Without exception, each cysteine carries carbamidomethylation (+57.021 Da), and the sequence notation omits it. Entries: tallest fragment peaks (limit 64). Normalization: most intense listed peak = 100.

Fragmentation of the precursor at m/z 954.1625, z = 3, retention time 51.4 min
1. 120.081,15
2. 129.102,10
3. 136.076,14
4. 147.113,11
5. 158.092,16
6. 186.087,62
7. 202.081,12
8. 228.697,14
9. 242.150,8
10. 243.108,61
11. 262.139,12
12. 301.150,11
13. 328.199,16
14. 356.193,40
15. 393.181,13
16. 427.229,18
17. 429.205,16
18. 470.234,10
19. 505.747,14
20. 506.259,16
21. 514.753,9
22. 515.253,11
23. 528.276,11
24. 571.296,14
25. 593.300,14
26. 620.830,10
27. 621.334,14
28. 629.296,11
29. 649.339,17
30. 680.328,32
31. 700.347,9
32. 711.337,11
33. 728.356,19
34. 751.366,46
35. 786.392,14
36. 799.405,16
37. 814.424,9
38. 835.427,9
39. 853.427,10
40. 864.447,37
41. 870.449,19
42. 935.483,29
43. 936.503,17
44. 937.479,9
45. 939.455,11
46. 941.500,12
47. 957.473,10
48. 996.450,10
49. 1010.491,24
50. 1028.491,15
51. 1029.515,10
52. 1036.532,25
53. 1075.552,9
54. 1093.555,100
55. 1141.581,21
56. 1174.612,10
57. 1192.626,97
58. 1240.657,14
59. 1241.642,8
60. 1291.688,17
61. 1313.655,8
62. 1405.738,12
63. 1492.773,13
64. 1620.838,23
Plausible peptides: {"NAGIASDVAASALVGASNVVGTAIASSLMDK": "99%"}
Mods: none | Bonds covered: 26 of 30 | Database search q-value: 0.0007
Peaks accounted for: y1-H2O at 129.102 | y1 at 147.113 | a2 at 158.092 | b2 at 186.087 | SN internal at 202.081 | AGI internal at 242.150 | b3 at 243.108 | y2 at 262.139 | SNV internal at 301.150 | a4 at 328.199 | b4 at 356.193 | y3 at 393.181 | b5 at 427.229 | y4 at 506.259 | y5 at 593.300 | b7 at 629.296 | y6 at 680.328 | b8-NH3 at 711.337 | b8 at 728.356 | y7 at 751.366 | b9 at 799.405 | y8 at 864.447 | y9 at 935.483 | b11-H2O at 939.455 | b11 at 957.473 | b12-H2O at 1010.491 | b12 at 1028.491 | y10 at 1036.532 | y11-H2O at 1075.552 | y11 at 1093.555 | b13 at 1141.581 | y12-H2O at 1174.612 | y12 at 1192.626 | b14 at 1240.657 | y13 at 1291.688 | y14 at 1405.738 | y15 at 1492.773 | y17 at 1620.838

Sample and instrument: The peptides come from proteins digested with trypsin. Instrument: Q Exactive HF; fragmentation: HCD.